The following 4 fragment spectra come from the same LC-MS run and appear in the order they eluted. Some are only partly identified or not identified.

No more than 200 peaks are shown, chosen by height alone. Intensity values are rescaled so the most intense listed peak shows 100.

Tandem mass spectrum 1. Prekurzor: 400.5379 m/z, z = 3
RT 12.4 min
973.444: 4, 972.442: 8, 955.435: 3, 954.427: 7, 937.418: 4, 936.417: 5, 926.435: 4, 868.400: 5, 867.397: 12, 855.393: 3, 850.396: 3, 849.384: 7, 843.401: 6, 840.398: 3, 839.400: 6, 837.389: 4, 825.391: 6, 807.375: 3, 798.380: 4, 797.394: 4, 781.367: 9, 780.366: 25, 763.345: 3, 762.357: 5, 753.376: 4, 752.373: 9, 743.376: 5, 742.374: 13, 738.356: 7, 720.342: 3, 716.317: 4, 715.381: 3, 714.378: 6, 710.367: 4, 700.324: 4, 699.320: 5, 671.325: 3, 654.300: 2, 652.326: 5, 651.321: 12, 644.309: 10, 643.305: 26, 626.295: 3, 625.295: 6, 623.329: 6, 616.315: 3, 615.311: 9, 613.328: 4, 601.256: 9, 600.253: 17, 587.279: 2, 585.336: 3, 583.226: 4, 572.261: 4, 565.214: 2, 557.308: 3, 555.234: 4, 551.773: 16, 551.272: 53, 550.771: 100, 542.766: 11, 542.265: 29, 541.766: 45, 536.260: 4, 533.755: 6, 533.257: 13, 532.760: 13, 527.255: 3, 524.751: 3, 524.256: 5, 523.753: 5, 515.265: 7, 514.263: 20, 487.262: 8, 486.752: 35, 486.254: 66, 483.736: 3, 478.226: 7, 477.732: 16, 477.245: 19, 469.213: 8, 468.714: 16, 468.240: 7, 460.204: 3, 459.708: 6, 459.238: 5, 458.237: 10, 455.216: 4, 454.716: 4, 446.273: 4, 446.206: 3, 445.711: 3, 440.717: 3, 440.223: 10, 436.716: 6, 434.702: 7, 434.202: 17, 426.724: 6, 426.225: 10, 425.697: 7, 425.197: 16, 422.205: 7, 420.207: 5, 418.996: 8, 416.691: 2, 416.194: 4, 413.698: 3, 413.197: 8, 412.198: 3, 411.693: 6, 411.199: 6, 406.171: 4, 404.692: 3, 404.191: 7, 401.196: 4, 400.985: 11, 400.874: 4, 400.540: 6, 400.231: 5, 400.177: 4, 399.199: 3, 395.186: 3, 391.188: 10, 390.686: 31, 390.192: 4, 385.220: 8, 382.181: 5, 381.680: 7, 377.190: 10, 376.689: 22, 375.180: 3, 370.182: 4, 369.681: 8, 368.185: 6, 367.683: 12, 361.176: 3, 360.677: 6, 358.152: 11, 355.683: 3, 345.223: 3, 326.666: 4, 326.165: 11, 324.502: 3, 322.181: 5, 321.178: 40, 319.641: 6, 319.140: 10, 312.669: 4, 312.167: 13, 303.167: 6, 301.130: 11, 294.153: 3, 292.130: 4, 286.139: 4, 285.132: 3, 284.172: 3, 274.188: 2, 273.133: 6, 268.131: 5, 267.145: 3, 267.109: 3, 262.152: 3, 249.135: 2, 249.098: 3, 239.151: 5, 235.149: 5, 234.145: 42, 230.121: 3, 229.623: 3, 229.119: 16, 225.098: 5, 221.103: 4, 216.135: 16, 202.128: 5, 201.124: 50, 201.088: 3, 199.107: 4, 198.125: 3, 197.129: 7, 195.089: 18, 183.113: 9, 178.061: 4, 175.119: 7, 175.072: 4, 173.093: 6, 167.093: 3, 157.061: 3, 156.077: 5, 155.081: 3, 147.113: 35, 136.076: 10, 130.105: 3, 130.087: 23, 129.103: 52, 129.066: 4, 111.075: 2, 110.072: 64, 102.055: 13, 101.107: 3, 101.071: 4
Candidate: VEVREEHSSK
Estimated confidence: high, 99%
Chemical formula: C49H82N16O19
Monoisotopic mass: 1198.5942 Da
Intensity explained: 49%
Observed mass: 1198.592 Da
Peptide ends: one end was not made by the enzyme
Assignments:
147.113  y1 +K
234.145  y2 +S
321.178  y3 +S
458.237  y4 +H
587.279  y5 +E
716.317  y6 +E
436.716  y7^2 +R
486.254  y8^2 +V
324.502  y8^3
550.771  y9^2 +E
229.119  b2 +VE
613.328  b5 +VRE
742.374  b6 +E
440.223  b7^2 +H
483.736  b8^2 +S
527.255  b9^2 +S
129.103  y1-18
130.087  y1-17
216.135  y2-18
303.167  y3-18
855.393  y7-17
477.245  y8-18^2
477.732  y8-17^2
541.766  y9-18^2
201.124  a2
585.336  a5
714.378  a6
400.540  precursor^3
157.061  internal SS-18
175.072  internal SS
225.098  internal HS
249.098  internal EH-18
267.109  internal EH
385.220  internal EVR
514.263  internal EVRE
101.107  immonium K
102.055  immonium E
110.072  immonium H
111.075  immonium H M+1
130.105  y1-18 M+1
202.128  a2 M+1
230.121  b2 M+1
235.149  y2 M+1
322.181  y3 M+1
400.874  precursor^3 M+1
459.238  y4 M+1
486.752  y8^2 M+1
515.265  internal EVRE M+1
542.265  y9-18^2 M+1
542.766  y9-18^2 M+2
551.272  y9^2 M+1
551.773  y9^2 M+2
715.381  a6 M+1
743.376  b6 M+1

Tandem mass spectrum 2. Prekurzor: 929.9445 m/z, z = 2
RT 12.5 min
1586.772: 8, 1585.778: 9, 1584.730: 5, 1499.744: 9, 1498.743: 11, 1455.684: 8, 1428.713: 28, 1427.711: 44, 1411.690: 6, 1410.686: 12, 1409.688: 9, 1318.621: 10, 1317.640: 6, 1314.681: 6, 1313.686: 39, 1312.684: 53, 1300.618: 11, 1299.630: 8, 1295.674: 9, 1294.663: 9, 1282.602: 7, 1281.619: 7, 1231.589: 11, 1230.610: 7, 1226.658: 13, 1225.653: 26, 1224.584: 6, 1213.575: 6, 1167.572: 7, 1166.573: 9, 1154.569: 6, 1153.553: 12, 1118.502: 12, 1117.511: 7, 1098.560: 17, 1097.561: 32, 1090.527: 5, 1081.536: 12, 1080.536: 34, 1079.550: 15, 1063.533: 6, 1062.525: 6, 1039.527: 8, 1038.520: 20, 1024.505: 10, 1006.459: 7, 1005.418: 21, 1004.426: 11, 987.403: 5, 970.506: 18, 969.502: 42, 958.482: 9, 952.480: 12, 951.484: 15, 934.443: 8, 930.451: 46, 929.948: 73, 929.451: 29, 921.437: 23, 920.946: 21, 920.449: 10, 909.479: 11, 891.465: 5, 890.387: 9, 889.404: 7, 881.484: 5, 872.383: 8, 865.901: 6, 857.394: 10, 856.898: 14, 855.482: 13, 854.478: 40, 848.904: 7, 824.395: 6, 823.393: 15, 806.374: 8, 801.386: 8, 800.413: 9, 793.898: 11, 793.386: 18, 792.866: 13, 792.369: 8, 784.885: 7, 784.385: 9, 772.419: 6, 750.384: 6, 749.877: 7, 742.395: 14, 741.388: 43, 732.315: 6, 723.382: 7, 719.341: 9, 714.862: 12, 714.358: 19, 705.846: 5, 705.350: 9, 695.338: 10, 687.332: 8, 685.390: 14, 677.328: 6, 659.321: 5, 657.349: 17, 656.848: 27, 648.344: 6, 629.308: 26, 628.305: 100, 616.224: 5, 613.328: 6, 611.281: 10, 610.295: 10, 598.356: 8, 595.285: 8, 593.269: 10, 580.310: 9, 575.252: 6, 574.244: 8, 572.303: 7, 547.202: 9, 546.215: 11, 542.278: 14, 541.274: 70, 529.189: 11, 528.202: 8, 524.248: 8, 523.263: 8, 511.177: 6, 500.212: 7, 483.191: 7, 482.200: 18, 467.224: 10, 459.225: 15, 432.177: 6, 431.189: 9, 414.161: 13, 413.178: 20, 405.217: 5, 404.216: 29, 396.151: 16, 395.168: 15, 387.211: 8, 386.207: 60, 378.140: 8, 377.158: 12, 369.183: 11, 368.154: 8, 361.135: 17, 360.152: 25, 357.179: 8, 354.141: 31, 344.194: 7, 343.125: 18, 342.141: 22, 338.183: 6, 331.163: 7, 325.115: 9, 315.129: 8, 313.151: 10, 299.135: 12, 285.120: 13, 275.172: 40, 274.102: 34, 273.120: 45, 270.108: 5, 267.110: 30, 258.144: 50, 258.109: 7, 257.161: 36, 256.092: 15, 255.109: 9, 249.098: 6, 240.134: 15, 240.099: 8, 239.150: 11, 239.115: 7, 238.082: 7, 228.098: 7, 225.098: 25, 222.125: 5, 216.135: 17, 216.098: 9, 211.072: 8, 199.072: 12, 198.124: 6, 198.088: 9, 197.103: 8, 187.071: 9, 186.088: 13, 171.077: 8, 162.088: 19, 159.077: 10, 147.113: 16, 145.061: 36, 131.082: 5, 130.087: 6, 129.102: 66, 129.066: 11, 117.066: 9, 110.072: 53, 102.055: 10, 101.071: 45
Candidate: SGQ[+0.9840]SADSKQDLLSHEQK
Estimated confidence: fairly high, 95%
Chemical formula: C75H123N23O32
Monoisotopic mass: 1857.8704 Da
Intensity explained: 72%
Observed mass: 1857.874 Da
Assignments:
147.113  y1 +K
275.172  y2 +Q
404.216  y3 +E
541.274  y4 +H
628.305  y5 +S
741.388  y6 +L
854.478  y7 +L
969.502  y8 +D
1097.561  y9 +Q
1225.653  y10 +K
613.328  y10^2
1312.684  y11 +S
656.848  y11^2
1427.711  y12 +D
714.358  y12^2
1498.743  y13 +A
749.877  y13^2
1585.778  y14 +S
793.386  y14^2
145.061  b2 +SG
274.102  b3 +Q[+0.9840]
361.135  b4 +S
432.177  b5 +A
547.202  b6 +D
890.387  b9 +SKQ
1005.418  b10 +D
1118.502  b11 +L
1231.589  b12 +L
1318.621  b13 +S
1455.684  b14 +H
1584.730  b15 +E
792.866  b15^2
856.898  b16^2 +Q
129.102  y1-18
130.087  y1-17
257.161  y2-18
258.144  y2-17
386.207  y3-18
523.263  y4-18
524.248  y4-17
610.295  y5-18
611.281  y5-17
723.382  y6-18
951.484  y8-18
1079.550  y9-18
1080.536  y9-17
1294.663  y11-18
1295.674  y11-17
648.344  y11-17^2
1409.688  y12-18
1410.686  y12-17
705.350  y12-18^2
784.385  y14-18^2
848.904  y15-18^2
256.092  b3-18
343.125  b4-18
414.161  b5-18
529.189  b6-18
616.224  b7-18
872.383  b9-18
987.403  b10-18
1213.575  b12-18
1300.618  b13-18
719.341  b14-18^2
117.066  a2
920.946  precursor-18^2
929.948  precursor^2
131.082  internal SA-28
159.077  internal SA
187.071  internal GQ[+0.9840]
197.103  internal SH-28
198.124  internal SK-18
216.135  internal SK
225.098  internal SH
239.115  internal HE-28
240.099  internal EQ-18
249.098  internal HE-18
258.109  internal EQ
267.110  internal HE
313.151  internal DSK-18
331.163  internal DSK
338.183  internal LSH
344.194  internal SKQ
354.141  internal SHE
357.179  internal QDL
377.158  internal HEQ-18
395.168  internal HEQ
467.224  internal LSHE
482.200  internal SHEQ
101.071  immonium Q
102.055  immonium E
110.072  immonium H
387.211  y3-18 M+1
405.217  y3 M+1
542.278  y4 M+1
629.308  y5 M+1
657.349  y11^2 M+1
705.846  y12-18^2 M+1
714.862  y12^2 M+1
742.395  y6 M+1
750.384  y13^2 M+1
784.885  y14-18^2 M+1
855.482  y7 M+1
857.394  b16^2 M+1
930.451  precursor^2 M+1
952.480  y8-18 M+1
970.506  y8 M+1
1081.536  y9-17 M+1
1098.560  y9 M+1
1226.658  y10 M+1
1313.686  y11 M+1
1314.681  y11 M+2
1411.690  y12-17 M+1
1428.713  y12 M+1
1499.744  y13 M+1
1586.772  y14 M+1

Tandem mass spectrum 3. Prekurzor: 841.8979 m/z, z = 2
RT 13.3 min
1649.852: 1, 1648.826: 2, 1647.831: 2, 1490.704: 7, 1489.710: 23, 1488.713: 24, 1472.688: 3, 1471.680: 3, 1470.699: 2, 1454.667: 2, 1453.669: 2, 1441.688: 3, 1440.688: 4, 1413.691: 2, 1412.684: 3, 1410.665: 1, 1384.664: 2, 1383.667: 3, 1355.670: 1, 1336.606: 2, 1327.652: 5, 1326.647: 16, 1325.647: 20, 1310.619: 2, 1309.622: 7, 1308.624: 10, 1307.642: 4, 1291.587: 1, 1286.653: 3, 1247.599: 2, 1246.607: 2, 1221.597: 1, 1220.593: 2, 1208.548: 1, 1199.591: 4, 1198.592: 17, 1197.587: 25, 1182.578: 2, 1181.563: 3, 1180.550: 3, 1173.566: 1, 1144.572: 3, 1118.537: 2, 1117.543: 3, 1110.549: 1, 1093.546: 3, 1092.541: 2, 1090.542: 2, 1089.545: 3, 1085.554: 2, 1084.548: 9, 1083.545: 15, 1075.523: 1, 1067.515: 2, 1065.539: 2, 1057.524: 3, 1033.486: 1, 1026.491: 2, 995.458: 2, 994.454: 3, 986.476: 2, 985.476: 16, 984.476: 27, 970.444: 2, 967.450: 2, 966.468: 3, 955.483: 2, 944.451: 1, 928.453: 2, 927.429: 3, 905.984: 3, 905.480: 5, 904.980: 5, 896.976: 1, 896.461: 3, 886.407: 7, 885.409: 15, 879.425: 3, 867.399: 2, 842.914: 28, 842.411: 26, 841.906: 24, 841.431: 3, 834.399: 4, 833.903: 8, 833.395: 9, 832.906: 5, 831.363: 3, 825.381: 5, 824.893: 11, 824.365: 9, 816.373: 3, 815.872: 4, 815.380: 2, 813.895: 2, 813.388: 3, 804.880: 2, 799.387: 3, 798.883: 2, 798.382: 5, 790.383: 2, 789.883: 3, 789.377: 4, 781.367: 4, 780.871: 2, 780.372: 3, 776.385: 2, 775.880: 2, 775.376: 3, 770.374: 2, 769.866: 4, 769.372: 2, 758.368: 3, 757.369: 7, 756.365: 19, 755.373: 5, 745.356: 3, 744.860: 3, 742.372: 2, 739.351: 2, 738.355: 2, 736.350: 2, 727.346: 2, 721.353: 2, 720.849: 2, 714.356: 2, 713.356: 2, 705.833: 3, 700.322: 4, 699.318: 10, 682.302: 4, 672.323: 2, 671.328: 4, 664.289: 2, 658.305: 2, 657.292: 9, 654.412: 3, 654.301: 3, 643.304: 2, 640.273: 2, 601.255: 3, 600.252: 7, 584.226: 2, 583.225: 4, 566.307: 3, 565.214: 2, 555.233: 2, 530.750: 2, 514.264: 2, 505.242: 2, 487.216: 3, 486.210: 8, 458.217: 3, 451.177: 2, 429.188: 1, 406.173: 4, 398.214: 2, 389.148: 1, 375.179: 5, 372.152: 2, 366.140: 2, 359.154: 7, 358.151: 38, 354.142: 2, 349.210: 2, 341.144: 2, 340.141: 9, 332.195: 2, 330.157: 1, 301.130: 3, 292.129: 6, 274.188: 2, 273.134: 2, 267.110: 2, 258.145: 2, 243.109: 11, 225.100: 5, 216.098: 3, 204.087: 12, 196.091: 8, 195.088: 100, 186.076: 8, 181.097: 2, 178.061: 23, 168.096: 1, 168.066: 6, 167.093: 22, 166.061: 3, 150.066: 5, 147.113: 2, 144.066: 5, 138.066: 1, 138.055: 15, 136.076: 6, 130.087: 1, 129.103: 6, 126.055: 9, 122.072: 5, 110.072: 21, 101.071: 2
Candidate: GHYQNVVEVREEHS
Estimated confidence: high, 99%
Chemical formula: C71H107N23O25
Monoisotopic mass: 1681.7808 Da
Intensity explained: 60%
Observed mass: 1681.781 Da
Peptide ends: one end was not made by the enzyme
Assignments:
243.109  y2 +HS
372.152  y3 +E
657.292  y5 +RE
756.365  y6 +V
885.409  y7 +E
984.476  y8 +V
1083.545  y9 +V
1197.587  y10 +N
1325.647  y11 +Q
1488.713  y12 +Y
744.860  y12^2
813.388  y13^2 +H
195.088  b2 +GH
358.151  b3 +Y
486.210  b4 +Q
600.252  b5 +N
699.318  b6 +V
927.429  b8 +VE
1440.688  b12
720.849  b12^2
789.377  b13^2 +H
225.100  y2-18
354.142  y3-18
640.273  y5-17
738.355  y6-18
867.399  y7-18
966.468  y8-18
967.450  y8-17
1065.539  y9-18
1180.550  y10-17
1307.642  y11-18
1308.624  y11-17
1470.699  y12-18
1471.680  y12-17
736.350  y12-17^2
804.880  y13-17^2
340.141  b3-18
583.225  b5-17
781.367  b7-17
505.242  b9-17^2
167.093  a2
330.157  a3
458.217  a4
671.328  a6
267.110  internal EH
273.134  internal HY-28
292.129  internal YQ
301.130  internal HY
406.173  internal YQN
429.188  internal HYQ
514.264  internal EVRE
101.071  immonium Q
110.072  immonium H
136.076  immonium Y
168.096  a2 M+1
196.091  b2 M+1
341.144  b3-18 M+1
359.154  b3 M+1
487.216  b4 M+1
584.226  b5-17 M+1
601.255  b5 M+1
700.322  b6 M+1
721.353  b12^2 M+1
745.356  y12^2 M+1
757.369  y6 M+1
758.368  y6 M+2
789.883  b13^2 M+1
790.383  b13^2 M+2
813.895  y13^2 M+1
886.407  y7 M+1
985.476  y8 M+1
986.476  y8 M+2
1084.548  y9 M+1
1085.554  y9 M+2
1181.563  y10-17 M+1
1198.592  y10 M+1
1199.591  y10 M+2
1309.622  y11-17 M+1
1310.619  y11-17 M+2
1326.647  y11 M+1
1327.652  y11 M+2
1441.688  b12 M+1
1472.688  y12-17 M+1
1489.710  y12 M+1
1490.704  y12 M+2

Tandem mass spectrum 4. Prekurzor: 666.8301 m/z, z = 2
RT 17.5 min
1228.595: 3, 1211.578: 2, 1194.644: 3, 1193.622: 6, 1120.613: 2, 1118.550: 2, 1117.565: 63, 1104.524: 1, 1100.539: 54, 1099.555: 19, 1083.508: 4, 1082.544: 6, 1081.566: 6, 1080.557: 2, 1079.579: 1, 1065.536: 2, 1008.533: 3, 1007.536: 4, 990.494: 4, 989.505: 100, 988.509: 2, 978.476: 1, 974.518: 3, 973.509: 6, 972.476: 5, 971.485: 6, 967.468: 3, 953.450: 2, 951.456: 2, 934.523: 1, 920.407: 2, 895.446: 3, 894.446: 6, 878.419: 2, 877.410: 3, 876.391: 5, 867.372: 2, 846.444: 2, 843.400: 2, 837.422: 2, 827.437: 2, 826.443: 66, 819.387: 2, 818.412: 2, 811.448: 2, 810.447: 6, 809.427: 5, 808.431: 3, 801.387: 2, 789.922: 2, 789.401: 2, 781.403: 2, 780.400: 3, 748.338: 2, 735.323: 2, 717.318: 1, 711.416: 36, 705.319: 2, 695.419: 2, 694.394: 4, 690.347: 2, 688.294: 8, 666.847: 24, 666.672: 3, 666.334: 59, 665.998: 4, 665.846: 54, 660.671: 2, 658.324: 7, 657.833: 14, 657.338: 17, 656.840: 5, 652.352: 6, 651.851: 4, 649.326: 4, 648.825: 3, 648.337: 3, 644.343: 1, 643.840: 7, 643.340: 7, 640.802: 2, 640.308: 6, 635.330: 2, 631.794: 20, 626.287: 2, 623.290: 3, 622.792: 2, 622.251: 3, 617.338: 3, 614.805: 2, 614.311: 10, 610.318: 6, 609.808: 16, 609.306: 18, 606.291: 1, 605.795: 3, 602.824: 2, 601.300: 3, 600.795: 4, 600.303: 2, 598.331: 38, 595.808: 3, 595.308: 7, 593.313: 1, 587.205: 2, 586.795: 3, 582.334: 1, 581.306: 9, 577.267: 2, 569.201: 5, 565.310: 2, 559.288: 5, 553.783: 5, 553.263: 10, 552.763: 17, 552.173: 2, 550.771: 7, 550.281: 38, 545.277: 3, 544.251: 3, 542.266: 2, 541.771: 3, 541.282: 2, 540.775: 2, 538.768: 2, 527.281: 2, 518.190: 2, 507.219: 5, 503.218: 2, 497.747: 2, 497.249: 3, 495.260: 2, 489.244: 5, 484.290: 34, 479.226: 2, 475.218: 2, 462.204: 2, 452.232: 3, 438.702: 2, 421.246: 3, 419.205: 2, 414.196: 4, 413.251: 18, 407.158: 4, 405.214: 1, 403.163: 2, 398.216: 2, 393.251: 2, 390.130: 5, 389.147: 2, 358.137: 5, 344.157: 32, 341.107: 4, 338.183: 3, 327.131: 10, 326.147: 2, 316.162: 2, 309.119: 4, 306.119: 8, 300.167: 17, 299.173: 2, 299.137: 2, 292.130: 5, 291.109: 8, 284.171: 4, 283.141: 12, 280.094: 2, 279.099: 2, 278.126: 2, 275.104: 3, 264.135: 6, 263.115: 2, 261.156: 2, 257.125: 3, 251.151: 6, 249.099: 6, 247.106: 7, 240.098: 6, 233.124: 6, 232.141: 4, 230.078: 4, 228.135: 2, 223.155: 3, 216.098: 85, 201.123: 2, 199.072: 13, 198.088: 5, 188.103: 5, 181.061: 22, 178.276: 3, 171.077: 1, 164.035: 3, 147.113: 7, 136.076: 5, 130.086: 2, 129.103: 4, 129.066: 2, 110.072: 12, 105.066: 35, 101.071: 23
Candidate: SQQYDLNALH[+15.9949]K
Estimated confidence: medium, 75%
Observed mass: 1331.646 Da
Assignments:
147.113  y1 +K
300.167  y2 +H[+15.9949]
413.251  y3 +L
484.290  y4 +A
598.331  y5 +N
711.416  y6 +L
826.443  y7 +D
989.505  y8 +Y
495.260  y8^2
1117.565  y9 +Q
559.288  y9^2
216.098  b2 +SQ
344.157  b3 +Q
507.219  b4 +Y
622.251  b5 +D
920.407  b8 +LNA
129.103  y1-18
130.086  y1-17
283.141  y2-17
581.306  y5-17
694.394  y6-17
808.431  y7-18
405.214  y7-17^2
972.476  y8-17
1099.555  y9-18
1100.539  y9-17
550.281  y9-18^2
550.771  y9-17^2
1228.595  y10-17
614.311  y10-18^2
614.805  y10-17^2
198.088  b2-18
199.072  b2-17
326.147  b3-18
327.131  b3-17
717.318  b6-18
188.103  a2
316.162  a3
479.226  a4
658.324  precursor-17^2
228.135  internal LN
257.125  internal QQ
264.135  internal QY-28
279.099  internal YD
292.130  internal QY
299.173  internal LNA
338.183  internal ALH[+15.9949]
407.158  internal QYD
414.196  internal DLNA
101.071  immonium Q
110.072  immonium H
136.076  immonium Y

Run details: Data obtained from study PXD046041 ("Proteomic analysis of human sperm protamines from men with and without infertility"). This sample is of Homo sapiens origin. Sample conditions: material: sperm; extract: acid-extracted protamines, gel bands of protamine 1 and 2. Cleavage enzyme: trypsin. MS/MS acquired on Orbitrap Fusion Lumos.